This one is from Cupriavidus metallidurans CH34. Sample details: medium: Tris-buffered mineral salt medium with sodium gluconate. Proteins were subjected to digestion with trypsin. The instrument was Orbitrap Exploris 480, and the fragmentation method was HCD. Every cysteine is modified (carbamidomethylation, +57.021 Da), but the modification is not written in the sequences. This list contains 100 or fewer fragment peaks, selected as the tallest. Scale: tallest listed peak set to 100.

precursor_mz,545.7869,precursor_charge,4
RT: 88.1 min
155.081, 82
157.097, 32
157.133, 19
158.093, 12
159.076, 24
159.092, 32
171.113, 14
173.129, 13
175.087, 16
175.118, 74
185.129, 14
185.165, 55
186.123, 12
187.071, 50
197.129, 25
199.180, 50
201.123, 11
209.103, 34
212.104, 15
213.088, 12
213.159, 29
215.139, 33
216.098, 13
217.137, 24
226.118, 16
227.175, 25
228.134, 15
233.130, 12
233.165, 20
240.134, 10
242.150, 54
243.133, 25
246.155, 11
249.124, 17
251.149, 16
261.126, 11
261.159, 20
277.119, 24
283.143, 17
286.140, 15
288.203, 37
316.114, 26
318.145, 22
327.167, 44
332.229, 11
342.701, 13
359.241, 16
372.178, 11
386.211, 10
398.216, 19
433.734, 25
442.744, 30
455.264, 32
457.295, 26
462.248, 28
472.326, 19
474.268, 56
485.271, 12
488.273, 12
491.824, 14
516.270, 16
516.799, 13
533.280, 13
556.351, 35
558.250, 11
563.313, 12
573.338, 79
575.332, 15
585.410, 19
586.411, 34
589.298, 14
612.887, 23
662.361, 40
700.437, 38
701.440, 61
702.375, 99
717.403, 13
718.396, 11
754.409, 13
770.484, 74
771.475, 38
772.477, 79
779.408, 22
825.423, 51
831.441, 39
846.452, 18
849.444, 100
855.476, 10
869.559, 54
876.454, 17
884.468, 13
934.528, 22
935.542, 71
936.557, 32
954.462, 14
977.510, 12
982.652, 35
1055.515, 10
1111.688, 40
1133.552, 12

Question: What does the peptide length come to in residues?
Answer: 19 residues.

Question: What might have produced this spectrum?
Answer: AHAVHPVTALQTEYSLWTR, near certain, 99%

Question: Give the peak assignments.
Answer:
  158.09 y1-17
  159.09 Imm-W
  175.12 y1
  209.10 b2
  398.22 b8-18(2+)
  433.73 b9-18(2+)
  442.74 b9(2+)
  462.25 y3
  488.27 a5
  516.27 b5
  563.31 b11(2+)
  575.33 y4
  662.36 y5
  825.42 y6
  884.47 b9
  954.46 y7
  977.51 y17-18(2+)
  1055.52 y8
Likely interfering peptide: AGLFEVGEIR/2 at m/z 545.80, with b3 242.15, y2 288.20, y4 474.27, y5 573.34, y6 702.38, y7 849.44